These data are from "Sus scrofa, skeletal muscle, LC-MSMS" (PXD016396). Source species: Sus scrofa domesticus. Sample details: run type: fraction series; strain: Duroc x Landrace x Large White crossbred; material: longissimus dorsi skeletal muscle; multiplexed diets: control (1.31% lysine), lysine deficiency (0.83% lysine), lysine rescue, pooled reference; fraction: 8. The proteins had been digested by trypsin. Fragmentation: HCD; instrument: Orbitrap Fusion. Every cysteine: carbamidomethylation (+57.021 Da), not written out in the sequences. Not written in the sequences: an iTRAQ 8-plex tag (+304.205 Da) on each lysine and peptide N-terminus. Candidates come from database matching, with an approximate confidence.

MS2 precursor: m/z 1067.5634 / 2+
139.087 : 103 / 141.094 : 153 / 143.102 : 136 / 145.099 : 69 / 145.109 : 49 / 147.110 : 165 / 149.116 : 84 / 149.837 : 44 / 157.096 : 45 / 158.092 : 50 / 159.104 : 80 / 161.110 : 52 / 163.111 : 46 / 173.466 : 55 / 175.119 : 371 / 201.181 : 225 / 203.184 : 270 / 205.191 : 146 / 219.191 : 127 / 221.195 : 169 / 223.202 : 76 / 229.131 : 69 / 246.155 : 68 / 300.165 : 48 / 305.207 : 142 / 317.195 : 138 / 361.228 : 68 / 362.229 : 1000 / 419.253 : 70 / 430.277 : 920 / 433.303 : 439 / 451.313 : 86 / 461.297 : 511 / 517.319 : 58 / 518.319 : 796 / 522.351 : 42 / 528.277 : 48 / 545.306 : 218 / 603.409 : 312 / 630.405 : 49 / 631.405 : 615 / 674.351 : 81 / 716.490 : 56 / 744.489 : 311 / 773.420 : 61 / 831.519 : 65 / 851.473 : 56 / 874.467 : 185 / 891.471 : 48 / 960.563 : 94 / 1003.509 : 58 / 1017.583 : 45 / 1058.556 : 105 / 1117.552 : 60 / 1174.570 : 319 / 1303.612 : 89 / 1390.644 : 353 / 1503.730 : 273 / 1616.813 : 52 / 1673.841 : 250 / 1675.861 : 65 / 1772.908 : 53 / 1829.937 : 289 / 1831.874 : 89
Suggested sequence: GVGIISEGNETVEDIAAR
Reliability: confident, 99%
Runners-up: -
Chemical formula: C83[13C]7H152N25[15N]O33
Monoisotopic mass: 2133.1220 Da
Precursor mass error: -4.6 ppm
Matched intensity: 72%
Backbone bonds with an ion: 17 of 17
Observed mass: 2133.112 Da
Ion assignments:
139.087 : 103 (?) / 141.094 : 153 (?) / 143.102 : 136 (?) / 145.099 : 69 (?) / 145.109 : 49 (?) / 147.110 : 165 (?) / 149.116 : 84 (?) / 149.837 : 44 (?) / 157.096 : 45 (internal-VG) / 158.092 : 50 (y1-NH3) / 159.104 : 80 (?) / 161.110 : 52 (?) / 163.111 : 46 (?) / 173.466 : 55 (?) / 175.119 : 371 (y1) / 201.181 : 225 (?) / 203.184 : 270 (?) / 205.191 : 146 (?) / 219.191 : 127 (?) / 221.195 : 169 (?) / 223.202 : 76 (?) / 229.131 : 69 (y2-NH3) / 246.155 : 68 (y2) / 300.165 : 48 (y3-NH3) / 305.207 : 142 (?) / 317.195 : 138 (y3) / 361.228 : 68 (?) / 362.229 : 1000 (b1) / 419.253 : 70 (?) / 430.277 : 920 (y4) / 433.303 : 439 (a2) / 451.313 : 86 (?) / 461.297 : 511 (b2) / 517.319 : 58 (?) / 518.319 : 796 (b3) / 522.351 : 42 (?) / 528.277 : 48 (y5-NH3) / 545.306 : 218 (y5) / 603.409 : 312 (a4) / 630.405 : 49 (?) / 631.405 : 615 (b4) / 674.351 : 81 (y6) / 716.490 : 56 (?) / 744.489 : 311 (b5) / 773.420 : 61 (y7) / 831.519 : 65 (b6) / 851.473 : 56 (?) / 874.467 : 185 (y8) / 891.471 : 48 (?) / 960.563 : 94 (b7) / 1003.509 : 58 (y9) / 1017.583 : 45 (b8) / 1058.556 : 105 (precursor-H2O++) / 1117.552 : 60 (y10) / 1174.570 : 319 (y11) / 1303.612 : 89 (y12) / 1390.644 : 353 (y13) / 1503.730 : 273 (y14) / 1616.813 : 52 (y15) / 1673.841 : 250 (y16) / 1675.861 : 65 (?) / 1772.908 : 53 (y17) / 1829.937 : 289 (?) / 1831.874 : 89 (?)